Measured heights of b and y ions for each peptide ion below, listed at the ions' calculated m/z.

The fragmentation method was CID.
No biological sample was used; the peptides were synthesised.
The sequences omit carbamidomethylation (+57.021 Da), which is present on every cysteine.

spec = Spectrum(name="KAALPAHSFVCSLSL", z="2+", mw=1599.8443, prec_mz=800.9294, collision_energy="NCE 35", mzs=[271.176, 332.218, 345.208, 384.261, 419.250, 462.259, 481.313, 511.793, 525.258, 552.350, 560.776, 579.281, 591.808, 609.303, 635.324, 665.845, 678.349, 689.409, 691.866, 701.363, 735.382, 776.441, 825.417, 912.450, 923.510, 1022.578, 1049.508, 1120.546, 1182.609, 1217.598, 1269.641, 1330.682, 1382.725, 1401.719, 1469.757, 1472.757], intensities=[0.8, 0.6, 0.5, 12.1, 1.2, 0.5, 0.6, 2.5, 1.1, 4.3, 0.4, 7.4, 6.7, 0.7, 20.3, 1.1, 28.5, 11.0, 100.0, 1.1, 99.8, 5.2, 1.0, 3.3, 5.7, 19.5, 4.7, 1.4, 6.2, 24.4, 1.9, 2.0, 1.5, 1.3, 0.1, 1.8], annotation=["b3", "y3", "b7^2+", "b4", "y4", "b9^2+", "b5", "b10^2+", "y9^2+", "b6", "y10^2+", "y5", "b11^2+", "y11^2+", "b12^2+", "y12^2+", "y6", "b7", "b13^2+", "y13^2+", "b14^2+", "b8", "y7", "y8", "b9", "b10", "y9", "y10", "b11", "y11", "b12", "y12", "b13", "y13", "b14", "y14"])

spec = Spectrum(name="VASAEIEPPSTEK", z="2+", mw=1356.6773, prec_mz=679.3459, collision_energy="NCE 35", mzs=[258.145, 276.155, 329.182, 377.203, 394.195, 450.737, 458.225, 464.235, 515.259, 550.777, 561.288, 571.309, 594.293, 629.812, 658.341, 700.351, 787.383, 797.404, 894.457, 900.467, 981.489, 1029.510, 1082.536, 1100.547, 1187.579, 1211.579, 1258.616], intensities=[1.2, 0.6, 1.6, 2.6, 0.1, 0.4, 9.1, 0.9, 0.7, 1.2, 2.7, 22.0, 8.7, 2.1, 100.0, 38.3, 48.7, 1.9, 0.6, 29.3, 2.7, 14.9, 1.9, 3.5, 5.3, 2.3, 0.4], annotation=["b3", "y2", "b4", "y3", "y7^2+", "y8^2+", "b5", "y4", "y9^2+", "y10^2+", "y5", "b6", "y11^2+", "y12^2+", "y6", "b7", "y7", "b8", "b9", "y8", "b10", "y9", "b11", "y10", "y11", "b12", "y12"])

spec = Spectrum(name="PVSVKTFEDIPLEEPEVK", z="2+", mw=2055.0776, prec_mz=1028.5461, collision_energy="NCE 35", mzs=[375.224, 383.229, 472.277, 502.258, 511.324, 527.295, 601.319, 607.327, 612.372, 649.330, 728.390, 730.362, 759.440, 773.388, 792.911, 837.435, 841.438, 843.446, 886.969, 888.483, 930.485, 940.499, 955.493, 1003.509, 1053.583, 1116.594, 1168.610, 1213.646, 1297.652, 1326.730, 1444.721, 1455.773, 1545.768, 1584.816, 1673.863, 1681.868, 1772.932, 1810.911, 1909.979], intensities=[1.1, 5.2, 34.9, 1.1, 11.8, 1.6, 14.9, 1.2, 7.3, 0.9, 1.1, 8.8, 7.7, 2.0, 3.2, 16.1, 2.2, 3.5, 10.2, 20.8, 22.9, 100.0, 9.1, 35.4, 51.9, 71.4, 23.4, 1.5, 24.6, 7.3, 23.7, 15.6, 33.7, 23.5, 7.3, 0.2, 0.6, 1.1, 0.3], annotation=["y3", "b4", "y4", "b9^2+", "b5", "y9^2+", "y5", "b11^2+", "b6", "y11^2+", "b13^2+", "y6", "b7", "y13^2+", "b14^2+", "y14^2+", "b15^2+", "y7", "y15^2+", "b8", "y16^2+", "y8", "b17^2+", "b9", "y9", "b10", "y10", "b11", "y11", "b12", "y12", "b13", "y13", "b14", "y14", "b15", "y15", "b16", "b17"])

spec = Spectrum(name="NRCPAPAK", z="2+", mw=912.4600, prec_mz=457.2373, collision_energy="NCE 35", mzs=[147.113, 193.624, 218.150, 242.150, 264.621, 271.151, 300.140, 315.203, 322.165, 348.666, 384.185, 386.240, 400.216, 431.182, 483.293, 528.235, 599.272, 643.323, 696.325, 767.362, 799.424], intensities=[9.7, 0.1, 4.6, 1.0, 1.7, 4.9, 5.8, 51.9, 1.8, 11.2, 6.9, 2.6, 4.7, 10.2, 6.3, 2.2, 100.0, 6.8, 2.1, 50.1, 0.7], annotation=["y1", "y4^2+", "y2", "y5^2+", "b4^2+", "b2", "b5^2+", "y3", "y6^2+", "b6^2+", "b7^2+", "y4", "y7^2+", "b3", "y5", "b4", "b5", "y6", "b6", "b7", "y7"])